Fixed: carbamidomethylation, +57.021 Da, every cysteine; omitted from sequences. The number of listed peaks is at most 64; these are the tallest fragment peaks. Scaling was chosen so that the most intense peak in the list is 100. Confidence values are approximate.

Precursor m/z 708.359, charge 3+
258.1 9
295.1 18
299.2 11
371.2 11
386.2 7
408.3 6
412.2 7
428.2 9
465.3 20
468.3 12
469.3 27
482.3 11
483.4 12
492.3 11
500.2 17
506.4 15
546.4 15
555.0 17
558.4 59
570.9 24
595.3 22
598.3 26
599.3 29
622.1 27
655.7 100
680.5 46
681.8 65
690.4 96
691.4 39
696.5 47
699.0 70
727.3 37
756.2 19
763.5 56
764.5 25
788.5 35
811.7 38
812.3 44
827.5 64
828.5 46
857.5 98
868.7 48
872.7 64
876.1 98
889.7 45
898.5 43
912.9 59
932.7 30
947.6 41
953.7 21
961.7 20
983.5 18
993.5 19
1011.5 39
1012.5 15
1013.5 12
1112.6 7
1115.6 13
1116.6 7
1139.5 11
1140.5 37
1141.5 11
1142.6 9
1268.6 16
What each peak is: 299.2 is y2, 412.2 is y3, 469.3 is y4, 598.3 is y5, 727.3 is y6, 428.2 is y7++, 983.5 is y8, 492.3 is y8++, 1112.6 is y9, 812.3 is y14++, 868.7 is y15++, 500.2 is b5, 599.3 is b6, 827.5 is b8, 898.5 is b9, 506.4 is b10++, 1140.5 is b11, 570.9 is b11++, 1268.6 is b12, 699.0 is b13++, 912.9 is b17++, 482.3 is b5-H2O, 993.5 is b10-H2O, 1011.5 is y18++ or b10, 1141.5 is b11 iso1
Peptide call: TPMGIVLDALEQQEEGINR(+10)
Confidence in the match: 0.99
Close rivals: n/a
Elemental formula: C83[13C]6H149N21[15N]4O32S
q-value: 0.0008
Protein's organism: Homo sapiens
Order not shown by the fragments: T1-G4, L7-D8, N18-R19

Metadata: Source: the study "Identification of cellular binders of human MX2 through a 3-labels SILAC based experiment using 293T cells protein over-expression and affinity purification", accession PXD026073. The sample derives from Homo sapiens. The sample: strain: 293T; material: cell lysate; extract: streptavidin affinity purification. Proteolysis: trypsin. The instrument in this experiment was LTQ Orbitrap Velos. Fragments were measured at unit resolution, so match them within 0.5 m/z.